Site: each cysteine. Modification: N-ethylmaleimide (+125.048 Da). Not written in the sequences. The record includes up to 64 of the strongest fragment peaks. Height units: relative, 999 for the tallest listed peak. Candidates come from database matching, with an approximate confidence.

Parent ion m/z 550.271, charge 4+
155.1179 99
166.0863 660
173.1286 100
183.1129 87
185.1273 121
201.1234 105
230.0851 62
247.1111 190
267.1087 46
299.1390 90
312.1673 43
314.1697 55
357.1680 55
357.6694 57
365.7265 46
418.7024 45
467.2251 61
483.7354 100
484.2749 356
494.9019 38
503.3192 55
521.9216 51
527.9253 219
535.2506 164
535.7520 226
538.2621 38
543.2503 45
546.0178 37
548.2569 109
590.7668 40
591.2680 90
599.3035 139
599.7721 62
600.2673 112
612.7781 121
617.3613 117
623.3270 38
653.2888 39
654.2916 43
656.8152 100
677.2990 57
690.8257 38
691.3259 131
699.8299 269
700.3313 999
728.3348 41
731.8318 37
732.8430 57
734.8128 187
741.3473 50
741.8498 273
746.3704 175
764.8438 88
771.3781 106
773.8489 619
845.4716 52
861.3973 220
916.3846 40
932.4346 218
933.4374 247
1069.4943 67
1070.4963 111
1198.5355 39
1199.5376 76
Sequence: SIRHELDDEEEDLNDLKK
Confidence: 0.99
Not ruled out: none
PTMs: none
Chemical formula: C91H148N26O37
Calculated mass: 2197.0499 Da
Matched intensity: 15%
Cleavages seen: 10 of 17
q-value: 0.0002
Organism: Drosophila melanogaster
Neutral mass: 2197.055 Da
Stretches of unproven order: S1-I2, R3-E5, D15-K18
Annotation: 503.3192 -> y4 | 617.3613 -> y5 +N | 365.7265 -> y6(2+) +L | 845.4716 -> y7 +D | 731.8318 -> y12(2+) | 201.1234 -> b2 +SI | 623.3270 -> b5 +RHE | 312.1673 -> b5(2+) | 483.7354 -> b8(2+) +LDD | 548.2569 -> b9(2+) +E | 612.7781 -> b10(2+) +E | 677.2990 -> b11(2+) +E | 734.8128 -> b12(2+) +D | 183.1129 -> b2-18 | 173.1286 -> a2 | 546.0178 -> precursor-17(4+)

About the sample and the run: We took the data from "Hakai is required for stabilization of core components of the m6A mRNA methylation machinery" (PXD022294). Taxonomy: Drosophila melanogaster. The enzyme used for digestion was trypsin. Data were collected with HCD fragmentation on Q Exactive Plus.